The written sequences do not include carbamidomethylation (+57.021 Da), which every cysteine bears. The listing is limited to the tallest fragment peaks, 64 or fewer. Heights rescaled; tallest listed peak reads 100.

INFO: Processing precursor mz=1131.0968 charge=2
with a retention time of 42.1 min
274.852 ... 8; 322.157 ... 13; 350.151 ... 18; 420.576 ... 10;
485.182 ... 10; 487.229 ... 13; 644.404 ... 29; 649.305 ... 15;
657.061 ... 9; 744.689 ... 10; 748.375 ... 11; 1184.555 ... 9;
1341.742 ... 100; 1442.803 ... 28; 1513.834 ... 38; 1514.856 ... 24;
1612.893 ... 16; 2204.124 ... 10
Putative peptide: YWLDAVATPVAAMVEPVTSLK - fairly high, 90%
Chemical formula: C105H165N23O30S; Monoisotopic mass: 2260.1813 Da; Precursor error: -1.0 ppm; Bond coverage: 6 of 20; Protein match: Polyketide synthase type I (MXAN_4529, Q1D3S6); Protein's organism: Myxococcus xanthus; Observed mass: 2260.179 Da; Order not fixed by the main ion series: Y1-W2, L3-A5, P9-E15, P16-K21
What each peak is:
274.852 ... 8 unknown; 322.157 ... 13 a2; 350.151 ... 18 b2; 420.576 ... 10 unknown;
485.182 ... 10 unknown; 487.229 ... 13 unknown; 644.404 ... 29 y6; 649.305 ... 15 b5;
657.061 ... 9 unknown; 744.689 ... 10 unknown; 748.375 ... 11 b6; 1184.555 ... 9 unknown;
1341.742 ... 100 y13; 1442.803 ... 28 y14; 1513.834 ... 38 y15; 1514.856 ... 24 unknown;
1612.893 ... 16 y16; 2204.124 ... 10 unknown

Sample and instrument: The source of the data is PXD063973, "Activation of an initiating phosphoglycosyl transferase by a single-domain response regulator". The sample is from Myxococcus xanthus DK 1622. Sample conditions: strain: DK1622 background; material: cells. Digest: trypsin. Fragmentation by HCD; spectra measured on Orbitrap Exploris 480.